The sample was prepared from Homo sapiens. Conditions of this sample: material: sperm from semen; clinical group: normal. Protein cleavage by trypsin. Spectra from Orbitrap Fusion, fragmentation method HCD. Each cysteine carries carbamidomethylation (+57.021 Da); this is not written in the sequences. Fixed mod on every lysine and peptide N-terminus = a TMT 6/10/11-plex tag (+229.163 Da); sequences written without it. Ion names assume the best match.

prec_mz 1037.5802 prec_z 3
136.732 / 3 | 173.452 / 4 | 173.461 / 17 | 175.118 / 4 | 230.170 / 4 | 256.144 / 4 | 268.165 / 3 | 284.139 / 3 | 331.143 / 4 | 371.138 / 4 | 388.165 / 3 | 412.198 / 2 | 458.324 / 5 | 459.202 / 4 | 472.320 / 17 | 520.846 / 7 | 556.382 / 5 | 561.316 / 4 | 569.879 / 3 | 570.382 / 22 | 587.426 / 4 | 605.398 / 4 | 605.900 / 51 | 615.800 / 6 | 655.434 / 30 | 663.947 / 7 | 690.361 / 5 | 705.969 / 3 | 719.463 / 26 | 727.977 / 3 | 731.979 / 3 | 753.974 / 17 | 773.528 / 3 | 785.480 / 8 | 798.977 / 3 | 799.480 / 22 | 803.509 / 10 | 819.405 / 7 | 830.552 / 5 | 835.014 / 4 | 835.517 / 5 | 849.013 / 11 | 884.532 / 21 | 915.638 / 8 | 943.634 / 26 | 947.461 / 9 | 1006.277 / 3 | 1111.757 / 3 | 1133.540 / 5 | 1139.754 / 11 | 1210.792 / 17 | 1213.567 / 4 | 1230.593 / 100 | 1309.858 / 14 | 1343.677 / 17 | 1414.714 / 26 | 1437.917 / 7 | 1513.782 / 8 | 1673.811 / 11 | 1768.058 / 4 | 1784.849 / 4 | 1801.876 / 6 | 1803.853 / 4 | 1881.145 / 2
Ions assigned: y(1) +R 175.118, y(4) +LCL 561.316, y(5) +E 690.361, y(6) +E 819.405, y(7) +Q 947.461, y(8) +W 1133.540, y(9) +P 1230.593, y(9)(2+) 615.800, y(10) +L 1343.677, y(11) +A 1414.714, y(12) +V 1513.782, y(13) +C 1673.811, y(14) +Q 1801.876, b(1) +K 587.426, b(3) +SV 773.528, b(4) +G 830.552, b(5) +L 943.634, b(5)(2+) 472.320, b(6)(2+) +P 520.846, b(7) +V 1139.754, b(7)(2+) 570.382, b(8) +A 1210.792, b(8)(2+) 605.900, b(9) +V 1309.858, b(9)(2+) 655.434, b(10) +Q 1437.917, b(10)(2+) 719.463, b(11)(2+) +C 799.480, b(12)(2+) +V 849.013, b(13) +A 1768.058, b(13)(2+) 884.532, b(14) +L 1881.145, y(9)-NH3 1213.567, y(14)-NH3 1784.849, a(5) 915.638, a(7) 1111.757, int. PW-CO 256.144, int. GLP 268.165, int. PW 284.139, int. CVA 331.143, int. VQC 388.165, int. PWQ 412.198, int. AVQC 459.202, cleaved tag 230.170
Proposed peptide: KSVGLPVAVQCVALPWQEELCLR
Conf.: confident, 99%
Other possibilities: none
Molecular formula: C134[13C]8H234N34[15N]2O37S2; Calculated monoisotopic mass: 3109.7186 Da; Cleavages seen: 19 of 22; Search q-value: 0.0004; Organism: Homo sapiens; Measured neutral mass: 3109.719 Da; Order taken from the database: S2-V3, L20-L22